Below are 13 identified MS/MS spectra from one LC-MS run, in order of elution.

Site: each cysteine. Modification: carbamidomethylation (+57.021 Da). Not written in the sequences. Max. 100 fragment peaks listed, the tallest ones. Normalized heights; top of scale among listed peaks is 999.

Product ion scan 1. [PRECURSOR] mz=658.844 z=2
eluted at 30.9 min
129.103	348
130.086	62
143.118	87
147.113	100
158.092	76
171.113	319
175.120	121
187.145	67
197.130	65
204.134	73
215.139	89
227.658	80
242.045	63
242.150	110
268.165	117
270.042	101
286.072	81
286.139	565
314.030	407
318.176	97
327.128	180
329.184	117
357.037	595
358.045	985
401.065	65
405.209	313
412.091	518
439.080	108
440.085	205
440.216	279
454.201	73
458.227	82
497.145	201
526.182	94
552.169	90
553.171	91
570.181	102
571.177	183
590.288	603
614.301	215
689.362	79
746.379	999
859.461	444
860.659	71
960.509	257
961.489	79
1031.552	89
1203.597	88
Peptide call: LGDATLGVGQSGNK - very high, 99%
Explained peaks:
  147.113 y1
  318.176 y3
  405.209 y4
  590.288 y6
  689.362 y7
  746.379 y8
  859.461 y9
  960.509 y10
  1031.552 y11
  1203.597 y13
  171.113 b2
  286.139 b3
  458.227 b5
  129.103 y1-H2O
  130.086 y1-NH3
  440.216 b5-H2O
  143.118 a2
  187.145 internal TL-CO
  197.130 internal TL-H2O
  215.139 internal TL

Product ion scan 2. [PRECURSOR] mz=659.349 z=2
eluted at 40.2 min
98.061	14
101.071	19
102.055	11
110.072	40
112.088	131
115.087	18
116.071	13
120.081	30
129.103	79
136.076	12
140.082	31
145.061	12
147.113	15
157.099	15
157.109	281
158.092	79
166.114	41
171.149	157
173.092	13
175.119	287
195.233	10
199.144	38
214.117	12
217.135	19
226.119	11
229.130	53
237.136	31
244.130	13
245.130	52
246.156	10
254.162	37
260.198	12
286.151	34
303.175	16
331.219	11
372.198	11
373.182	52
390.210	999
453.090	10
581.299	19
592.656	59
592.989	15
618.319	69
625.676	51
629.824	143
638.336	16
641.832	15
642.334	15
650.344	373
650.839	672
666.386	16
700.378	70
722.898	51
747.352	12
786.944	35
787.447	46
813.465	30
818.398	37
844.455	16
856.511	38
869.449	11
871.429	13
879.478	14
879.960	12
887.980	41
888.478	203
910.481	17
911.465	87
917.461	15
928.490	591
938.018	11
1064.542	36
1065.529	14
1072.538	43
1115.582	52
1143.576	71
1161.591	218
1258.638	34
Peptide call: RPFVAELDSGAR - very high, 99%
Explained peaks:
  175.119 y1
  246.156 y2
  303.175 y3
  390.210 y4
  618.319 y6
  747.352 y7
  818.398 y8
  917.461 y9
  1064.542 y10
  1161.591 y11
  581.299 y11++
  254.162 b2
  700.378 b6
  813.465 b7
  928.490 b8
  1072.538 b10
  1143.576 b11
  157.109 y1-H2O
  158.092 y1-NH3
  229.130 y2-NH3
  286.151 y3-NH3
  372.198 y4-H2O
  373.182 y4-NH3
  237.136 b2-NH3
  910.481 b8-H2O
  911.465 b8-NH3
  1115.582 a11
  650.344 precursor-H2O++
  650.839 precursor-NH3++
  145.061 internal SG
  217.135 internal PF-CO
  245.130 internal PF
  102.055 imm. E
  112.088 imm. R-NH3
  120.081 imm. F

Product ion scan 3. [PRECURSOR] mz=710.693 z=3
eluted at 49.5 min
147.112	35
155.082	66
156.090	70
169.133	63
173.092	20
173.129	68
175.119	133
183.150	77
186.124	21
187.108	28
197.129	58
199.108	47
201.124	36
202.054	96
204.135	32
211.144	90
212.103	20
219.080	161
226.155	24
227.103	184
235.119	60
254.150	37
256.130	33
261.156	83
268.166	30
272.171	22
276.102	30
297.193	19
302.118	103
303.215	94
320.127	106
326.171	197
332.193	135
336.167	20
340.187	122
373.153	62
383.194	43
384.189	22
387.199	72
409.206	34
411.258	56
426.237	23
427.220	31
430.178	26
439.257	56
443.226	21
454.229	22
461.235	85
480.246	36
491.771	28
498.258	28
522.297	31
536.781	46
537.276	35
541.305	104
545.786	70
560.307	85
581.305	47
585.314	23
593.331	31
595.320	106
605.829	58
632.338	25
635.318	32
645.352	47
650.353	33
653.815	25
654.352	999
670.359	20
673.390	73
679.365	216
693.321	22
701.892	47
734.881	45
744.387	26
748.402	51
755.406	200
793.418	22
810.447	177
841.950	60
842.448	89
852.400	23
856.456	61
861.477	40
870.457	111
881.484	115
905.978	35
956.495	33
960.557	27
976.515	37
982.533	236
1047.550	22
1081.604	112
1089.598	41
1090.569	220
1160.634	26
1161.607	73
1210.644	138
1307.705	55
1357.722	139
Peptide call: AM[+15.9949]TAGPVEPVAPHTPATVPDR - very high, 99%
Explained peaks:
  175.119 y1
  387.199 y3
  755.406 y7
  856.456 y8
  1090.569 y10
  545.786 y10++
  1161.607 y11
  581.305 y11++
  1357.722 y13
  679.365 y13++
  793.418 y15++
  841.950 y16++
  870.457 y17++
  905.978 y18++
  956.495 y19++
  219.080 b2
  320.127 b3
  536.781 y10-H2O++
  537.276 y10-NH3++
  670.359 y13-H2O++
  734.881 y14-H2O++
  155.082 b2-CH4SO
  256.130 b3-CH4SO
  302.118 b3-H2O
  373.153 b4-H2O
  384.189 b5-CH4SO
  430.178 b5-H2O
  852.400 b9-H2O
  976.515 b11-CH4SO
  254.150 internal GPV
  268.166 internal PVA
  326.171 internal PVE
  336.167 internal PHT
  383.194 internal GPVE
  593.331 internal PVEPVA
  842.448 y16++ isotope
Likely also present: IPEVTAHLVEAGGK, 2+, precursor 710.89. Ions: y1 147.112, y2 204.135, b2 211.144, y3 261.156, y4 332.193, b3 340.187, b4 439.257, y5 461.235, y6 560.307, y7 673.390, b7 748.402, y8 810.447, y9 881.484, b9 960.557, y10 982.533, y11 1081.604, b10 1089.598, b11 1160.634, y12 1210.644, y13 1307.705

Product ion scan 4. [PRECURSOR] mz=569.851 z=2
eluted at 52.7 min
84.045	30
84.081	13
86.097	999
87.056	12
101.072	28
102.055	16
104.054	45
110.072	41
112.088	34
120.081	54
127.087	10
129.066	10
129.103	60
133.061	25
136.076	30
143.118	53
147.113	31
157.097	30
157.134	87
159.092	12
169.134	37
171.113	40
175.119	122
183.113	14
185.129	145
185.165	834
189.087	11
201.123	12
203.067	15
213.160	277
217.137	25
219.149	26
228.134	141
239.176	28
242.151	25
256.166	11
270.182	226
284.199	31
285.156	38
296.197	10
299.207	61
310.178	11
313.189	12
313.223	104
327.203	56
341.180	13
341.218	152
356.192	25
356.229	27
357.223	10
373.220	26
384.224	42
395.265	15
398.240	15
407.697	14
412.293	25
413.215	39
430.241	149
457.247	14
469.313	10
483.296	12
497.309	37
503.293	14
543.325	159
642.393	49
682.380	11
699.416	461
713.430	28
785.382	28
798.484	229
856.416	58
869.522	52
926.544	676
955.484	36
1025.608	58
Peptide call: IVGAVGVIGPTR - very high, 99%
Explained peaks:
  175.119 y1
  373.220 y3
  430.241 y4
  543.325 y5
  642.393 y6
  699.416 y7
  798.484 y8
  869.522 y9
  926.544 y10
  1025.608 y11
  213.160 b2
  270.182 b3
  341.218 b4
  497.309 b6
  356.192 y3-NH3
  413.215 y4-NH3
  313.189 y6-NH3++
  185.165 a2
  313.223 a4
  469.313 a6
  101.072 internal GA-CO
  129.066 internal GA
  129.103 internal VG-CO
  143.118 internal AV-CO
  157.097 internal VG
  171.113 internal AV
  228.134 internal VGA
  256.166 internal VGV
  285.156 internal GAVG
  327.203 internal VGAV
  86.097 imm. L/I
  112.088 imm. R-NH3

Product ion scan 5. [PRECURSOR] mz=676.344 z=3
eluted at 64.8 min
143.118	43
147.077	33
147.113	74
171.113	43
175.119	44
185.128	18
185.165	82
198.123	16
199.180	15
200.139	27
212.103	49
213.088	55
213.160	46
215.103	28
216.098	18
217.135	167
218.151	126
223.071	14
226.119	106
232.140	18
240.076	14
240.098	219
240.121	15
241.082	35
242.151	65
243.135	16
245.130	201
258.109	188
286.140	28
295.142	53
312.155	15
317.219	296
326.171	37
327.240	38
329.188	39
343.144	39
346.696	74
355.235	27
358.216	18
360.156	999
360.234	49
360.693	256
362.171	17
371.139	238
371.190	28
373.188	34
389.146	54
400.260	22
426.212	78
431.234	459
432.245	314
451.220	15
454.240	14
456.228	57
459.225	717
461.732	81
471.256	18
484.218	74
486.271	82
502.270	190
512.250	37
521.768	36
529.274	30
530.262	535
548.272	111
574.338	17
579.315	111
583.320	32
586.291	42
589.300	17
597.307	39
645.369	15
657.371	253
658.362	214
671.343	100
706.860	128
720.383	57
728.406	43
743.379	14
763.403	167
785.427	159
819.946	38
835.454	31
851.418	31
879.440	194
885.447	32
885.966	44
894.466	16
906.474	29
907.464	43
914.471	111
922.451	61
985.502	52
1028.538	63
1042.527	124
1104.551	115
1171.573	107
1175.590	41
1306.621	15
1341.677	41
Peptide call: EQMILAGIEGAEGAPAEGRK - very high, 99%
Explained peaks:
  147.113 y1
  360.234 y3
  657.371 y6
  329.188 y6++
  728.406 y7
  785.427 y8
  914.471 y9
  521.768 y11++
  1171.573 y12
  586.291 y12++
  1341.677 y14
  671.343 y14++
  706.860 y15++
  763.403 y16++
  819.946 y17++
  258.109 b2
  389.146 b3
  743.379 b7
  985.502 b9
  1042.527 b10
  240.098 b2-H2O
  241.082 b2-NH3
  371.139 b3-H2O
  484.218 b4-H2O
  597.307 b5-H2O
  226.119 internal GAP
  242.151 internal LAG
  355.235 internal ILAG
  358.216 internal MIL
  371.190 internal AGIE
  373.188 internal QMI

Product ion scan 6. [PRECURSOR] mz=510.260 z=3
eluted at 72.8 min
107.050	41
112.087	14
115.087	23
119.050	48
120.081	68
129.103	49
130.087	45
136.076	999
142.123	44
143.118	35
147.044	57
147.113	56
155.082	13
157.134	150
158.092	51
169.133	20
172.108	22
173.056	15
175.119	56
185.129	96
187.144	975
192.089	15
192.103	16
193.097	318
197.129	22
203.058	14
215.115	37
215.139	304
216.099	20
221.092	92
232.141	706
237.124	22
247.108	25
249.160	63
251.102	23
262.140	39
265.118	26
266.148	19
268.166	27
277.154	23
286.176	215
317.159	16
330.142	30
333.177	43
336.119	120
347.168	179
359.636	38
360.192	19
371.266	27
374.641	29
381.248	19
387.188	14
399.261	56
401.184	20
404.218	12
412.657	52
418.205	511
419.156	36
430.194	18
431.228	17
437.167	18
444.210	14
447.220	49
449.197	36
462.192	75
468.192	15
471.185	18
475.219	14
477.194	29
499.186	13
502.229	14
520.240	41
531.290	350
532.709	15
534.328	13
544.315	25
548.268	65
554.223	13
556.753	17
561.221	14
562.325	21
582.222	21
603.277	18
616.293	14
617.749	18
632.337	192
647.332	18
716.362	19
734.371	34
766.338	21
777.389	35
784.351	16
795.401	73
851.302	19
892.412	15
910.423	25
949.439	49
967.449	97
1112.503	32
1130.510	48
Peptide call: TIALYGDYTLADGR - very high, 99%
Explained peaks:
  175.119 y1
  232.141 y2
  347.168 y3
  418.205 y4
  531.290 y5
  266.148 y5++
  632.337 y6
  795.401 y7
  910.423 y8
  967.449 y9
  1130.510 y10
  215.139 b2
  286.176 b3
  399.261 b4
  562.325 b5
  734.371 b7
  158.092 y1-NH3
  215.115 y2-NH3
  330.142 y3-NH3
  777.389 y7-H2O
  892.412 y8-H2O
  949.439 y9-H2O
  475.219 y9-H2O++
  1112.503 y10-H2O
  556.753 y10-H2O++
  197.129 b2-H2O
  268.166 b3-H2O
  381.248 b4-H2O
  544.315 b5-H2O
  716.362 b7-H2O
  187.144 a2
  371.266 a4
  534.328 a5
  157.134 internal IA-CO
  173.056 internal GD
  185.129 internal IA
  193.097 internal YG-CO
  221.092 internal YG
  237.124 internal YT-CO
  247.108 internal YT-H2O
  249.160 internal LY-CO
  265.118 internal YT
  277.154 internal LY
  336.119 internal YGD
  437.167 internal GDYT
  499.186 internal YGDY
  112.087 imm. R-NH3
  136.076 imm. Y

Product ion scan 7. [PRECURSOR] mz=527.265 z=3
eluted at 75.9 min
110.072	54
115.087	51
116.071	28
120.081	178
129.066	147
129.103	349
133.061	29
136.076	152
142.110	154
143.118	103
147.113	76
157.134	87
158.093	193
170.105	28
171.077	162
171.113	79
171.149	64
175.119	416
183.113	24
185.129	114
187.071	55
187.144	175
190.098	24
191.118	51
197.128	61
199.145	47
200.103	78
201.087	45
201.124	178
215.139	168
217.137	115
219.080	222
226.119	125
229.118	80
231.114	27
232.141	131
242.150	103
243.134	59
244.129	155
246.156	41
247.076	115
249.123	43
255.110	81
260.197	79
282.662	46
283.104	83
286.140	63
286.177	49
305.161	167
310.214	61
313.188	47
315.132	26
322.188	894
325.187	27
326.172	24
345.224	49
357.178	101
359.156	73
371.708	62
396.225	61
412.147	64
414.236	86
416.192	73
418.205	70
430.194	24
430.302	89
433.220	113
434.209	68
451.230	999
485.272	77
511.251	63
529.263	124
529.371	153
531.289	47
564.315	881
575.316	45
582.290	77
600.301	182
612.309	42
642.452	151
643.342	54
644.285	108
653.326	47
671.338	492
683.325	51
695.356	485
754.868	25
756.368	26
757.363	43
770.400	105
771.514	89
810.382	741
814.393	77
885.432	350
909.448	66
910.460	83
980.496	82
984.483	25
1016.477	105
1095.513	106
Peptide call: AGLDKDAVDMIEFR - very high, 99%
Explained peaks:
  175.119 y1
  322.188 y2
  451.230 y3
  226.119 y3++
  564.315 y4
  282.662 y4++
  695.356 y5
  810.382 y6
  909.448 y7
  980.496 y8
  1095.513 y9
  612.309 y10++
  754.868 y13++
  129.066 b2
  242.150 b3
  357.178 b4
  485.272 b5
  600.301 b6
  671.338 b7
  770.400 b8
  885.432 b9
  1016.477 b10
  158.093 y1-NH3
  305.161 y2-NH3
  433.220 y3-H2O
  582.290 b6-H2O
  653.326 b7-H2O
  643.342 a7
  143.118 internal GL-CO
  171.113 internal GL
  187.071 internal DA
  201.124 internal LD-CO
  215.139 internal IE-CO
  219.080 internal DM-CO
  229.118 internal LD
  243.134 internal IE
  244.129 internal DK
  247.076 internal DM
  286.140 internal GLD
  359.156 internal DKD
  414.236 internal GLDK
  430.194 internal DKDA
  120.081 imm. F

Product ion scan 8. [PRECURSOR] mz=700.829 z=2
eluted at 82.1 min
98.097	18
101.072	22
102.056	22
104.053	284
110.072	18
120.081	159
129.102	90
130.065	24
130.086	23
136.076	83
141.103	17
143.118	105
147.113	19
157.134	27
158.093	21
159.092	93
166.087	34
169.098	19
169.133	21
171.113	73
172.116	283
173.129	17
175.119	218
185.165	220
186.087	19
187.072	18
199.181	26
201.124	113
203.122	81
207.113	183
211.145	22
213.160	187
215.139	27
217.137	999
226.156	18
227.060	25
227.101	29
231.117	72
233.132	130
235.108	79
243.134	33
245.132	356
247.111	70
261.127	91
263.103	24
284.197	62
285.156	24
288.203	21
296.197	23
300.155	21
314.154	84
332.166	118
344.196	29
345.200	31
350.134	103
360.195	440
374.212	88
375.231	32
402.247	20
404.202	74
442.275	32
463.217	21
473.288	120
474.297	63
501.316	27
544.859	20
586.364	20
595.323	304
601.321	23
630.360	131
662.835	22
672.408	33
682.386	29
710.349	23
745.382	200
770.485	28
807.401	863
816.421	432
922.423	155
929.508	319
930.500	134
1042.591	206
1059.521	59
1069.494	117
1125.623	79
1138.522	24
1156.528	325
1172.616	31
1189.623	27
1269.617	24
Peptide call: MLSFDPDGYSLR - very high, 99%
Explained peaks:
  175.119 y1
  288.203 y2
  375.231 y3
  595.323 y5
  710.349 y6
  807.401 y7
  404.202 y7++
  922.423 y8
  1069.494 y9
  1156.528 y10
  1269.617 y11
  245.132 b2
  332.166 b3
  158.093 y1-NH3
  1138.522 y10-H2O
  314.154 b3-H2O
  217.137 a2
  173.129 internal LS-CO
  201.124 internal LS
  207.113 internal SF-CO
  235.108 internal SF
  263.103 internal FD
  350.134 internal SFD
  463.217 internal LSFD
  104.053 imm. M
  120.081 imm. F
  136.076 imm. Y
Likely also present: IVM[+15.9949]LLADEVNIR, 2+, precursor 701.39. Ions: b2 213.160, b3 360.195, y3 402.247, y4 501.316, b5 586.364, y5 630.360, y6 745.382, y7 816.421, y8 929.508, y9 1042.591, y10 1189.623

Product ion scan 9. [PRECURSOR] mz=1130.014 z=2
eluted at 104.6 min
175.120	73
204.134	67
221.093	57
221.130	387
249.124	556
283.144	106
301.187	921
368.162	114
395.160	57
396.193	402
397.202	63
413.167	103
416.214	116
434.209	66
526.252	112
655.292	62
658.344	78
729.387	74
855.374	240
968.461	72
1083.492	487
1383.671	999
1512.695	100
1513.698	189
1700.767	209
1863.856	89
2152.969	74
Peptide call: TFFYGMEPGEEIEAEIDPGK - very high, 99%
Explained peaks:
  204.134 y2
  301.187 y3
  416.214 y4
  658.344 y6
  729.387 y7
  1383.671 y13
  1512.695 y14
  1700.767 y16
  1863.856 y17
  249.124 b2
  396.193 b3
  221.130 a2
  221.093 internal YG
  368.162 internal FYG
  413.167 internal EPGE
  526.252 internal PGEEI
  655.292 internal PGEEIE

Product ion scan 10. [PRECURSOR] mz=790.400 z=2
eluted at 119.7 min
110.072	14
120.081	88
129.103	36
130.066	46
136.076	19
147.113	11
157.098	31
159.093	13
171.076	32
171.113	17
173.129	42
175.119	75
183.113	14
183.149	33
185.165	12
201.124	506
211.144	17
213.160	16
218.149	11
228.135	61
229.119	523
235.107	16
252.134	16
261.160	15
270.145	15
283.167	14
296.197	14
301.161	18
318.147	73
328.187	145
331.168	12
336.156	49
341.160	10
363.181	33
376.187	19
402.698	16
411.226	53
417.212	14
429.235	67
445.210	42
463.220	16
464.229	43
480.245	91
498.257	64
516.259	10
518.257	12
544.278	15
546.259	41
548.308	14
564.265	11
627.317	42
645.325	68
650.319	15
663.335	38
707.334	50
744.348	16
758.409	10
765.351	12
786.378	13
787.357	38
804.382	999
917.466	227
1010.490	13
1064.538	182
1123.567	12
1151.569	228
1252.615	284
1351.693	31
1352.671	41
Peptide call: DIVTSFLPGWTGMR - very high, 99%
Explained peaks:
  175.119 y1
  363.181 y3
  464.229 y4
  707.334 y6
  804.382 y7
  402.698 y7++
  917.466 y8
  1064.538 y9
  1151.569 y10
  1252.615 y11
  1351.693 y12
  229.119 b2
  328.187 b3
  429.235 b4
  663.335 b6
  786.378 y7-H2O
  787.357 y7-NH3
  411.226 b4-H2O
  498.257 b5-H2O
  645.325 b6-H2O
  758.409 b7-H2O
  201.124 a2
  183.149 internal LP-CO
  185.165 internal IV-CO
  211.144 internal LP
  213.160 internal IV
  235.107 internal SF
  261.160 internal FL
  318.147 internal TSF-H2O
  336.156 internal TSF
  341.160 internal PGW
  120.081 imm. F
  159.093 imm. W

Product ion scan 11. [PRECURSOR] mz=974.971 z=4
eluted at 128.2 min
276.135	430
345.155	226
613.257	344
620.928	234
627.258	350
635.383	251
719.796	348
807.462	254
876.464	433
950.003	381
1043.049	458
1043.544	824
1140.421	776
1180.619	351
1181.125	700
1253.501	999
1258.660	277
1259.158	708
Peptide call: SGDAEGHQDGEGIQGVFQSVFPIKDFNETATLEFVK - high, 90%
Explained peaks:
  635.383 y5
  807.462 y7
  876.464 y15++
  950.003 y16++
  1043.049 y18++
  1180.619 y20++
  1258.660 y22++
  1140.421 b12
  1253.501 b13
  627.258 b13++
  719.796 b15++
  276.135 internal FQ
  1043.544 y18++ isotope
  1181.125 y20++ isotope
  1259.158 y22++ isotope

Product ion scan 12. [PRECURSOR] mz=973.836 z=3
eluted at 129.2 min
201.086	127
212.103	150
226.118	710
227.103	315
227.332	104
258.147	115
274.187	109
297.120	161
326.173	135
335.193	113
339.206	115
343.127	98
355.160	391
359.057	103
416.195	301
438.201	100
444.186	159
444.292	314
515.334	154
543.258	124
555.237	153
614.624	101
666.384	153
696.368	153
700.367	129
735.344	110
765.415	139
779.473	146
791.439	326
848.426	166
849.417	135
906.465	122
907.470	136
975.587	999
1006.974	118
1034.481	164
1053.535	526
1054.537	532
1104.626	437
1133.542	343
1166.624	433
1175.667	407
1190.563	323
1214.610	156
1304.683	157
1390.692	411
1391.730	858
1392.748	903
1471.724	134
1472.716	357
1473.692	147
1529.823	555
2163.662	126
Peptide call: KDESGAFIEGVGLSPEQAEPVLAFLTSK - high, 90%
Explained peaks:
  335.193 y3
  666.384 y6
  779.473 y7
  975.587 y9
  1104.626 y10
  1175.667 y11
  1529.823 y14
  765.415 y14++
  1166.624 y22++
  848.426 b8
  1034.481 b10
  1133.542 b11
  1190.563 b12
  1390.692 b14
  226.118 b2-H2O
  227.103 b2-NH3
  355.160 b3-H2O
  416.195 b8-NH3++
  258.147 internal GLS
  326.173 internal EPV
  555.237 internal PEQAE
Likely also present: EAGGFVESIRPDQSPVESGSIVAANPQLFDEFAGLVR, 4+, precursor 972.99. Ions: b2 201.086, y2 274.187, y4 444.292, y5 515.334, y7 791.439, y8 906.465, y9 1053.535, y12 1391.730, b14 1473.692

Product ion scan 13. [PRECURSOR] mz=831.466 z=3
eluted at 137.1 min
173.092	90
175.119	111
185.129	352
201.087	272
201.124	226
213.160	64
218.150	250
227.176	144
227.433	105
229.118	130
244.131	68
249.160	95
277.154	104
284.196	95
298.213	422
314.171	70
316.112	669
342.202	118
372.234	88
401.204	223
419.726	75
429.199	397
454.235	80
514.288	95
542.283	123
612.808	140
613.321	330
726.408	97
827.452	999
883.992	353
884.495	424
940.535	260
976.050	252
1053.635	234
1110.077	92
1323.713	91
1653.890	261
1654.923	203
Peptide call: AEDLLALLPSMAVDLRPQEVLAK - high, 90%
Explained peaks:
  218.150 y2
  1053.635 y9
  1653.890 y15
  827.452 y15++
  883.992 y16++
  940.535 y17++
  976.050 y18++
  201.087 b2
  316.112 b3
  429.199 b4
  542.283 b5
  613.321 b6
  726.408 b7
  201.124 y2-NH3
  173.092 a2
  401.204 a4
  514.288 a5
  185.129 internal LA
  213.160 internal VL
  227.176 internal LL
  229.118 internal DL
  284.196 internal VLA
  298.213 internal LLA
  342.202 internal DLL
  884.495 y16++ isotope

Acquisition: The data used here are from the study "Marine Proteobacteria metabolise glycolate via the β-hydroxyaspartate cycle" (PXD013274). Sample organism: Paracoccus denitrificans PD1222. Experimental condition: strain: PD1222; material: cells; time: mid-exponential phase; extract: SDS lysate, tryptic peptides (SP3). Digestion of the proteins employed trypsin. These spectra were measured on Q Exactive.